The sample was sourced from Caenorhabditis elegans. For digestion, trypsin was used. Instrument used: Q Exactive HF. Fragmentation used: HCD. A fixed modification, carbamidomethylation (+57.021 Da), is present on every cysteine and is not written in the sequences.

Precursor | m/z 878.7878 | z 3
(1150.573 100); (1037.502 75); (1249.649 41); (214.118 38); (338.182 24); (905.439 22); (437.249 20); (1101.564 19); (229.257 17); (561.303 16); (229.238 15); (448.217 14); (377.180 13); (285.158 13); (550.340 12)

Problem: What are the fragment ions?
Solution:
* 338.182 = y_2 +YR
* 437.249 = y_3 +V
* 550.340 = y_4 +I
* 1037.502 = y_8
* 1150.573 = y_9 +L
* 1249.649 = y_10 +V
* 214.118 = b_3 +AAA
* 377.180 = b_4 +Y
* 448.217 = b_5 +A
* 561.303 = b_6 +L
* 905.439 = b_9 +QES
* 1101.564 = b_11 +PV
* 285.158 = internal VNA

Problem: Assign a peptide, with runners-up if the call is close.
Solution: AAAYALQESPVVNAVLDENEIVYR - near certain, 99%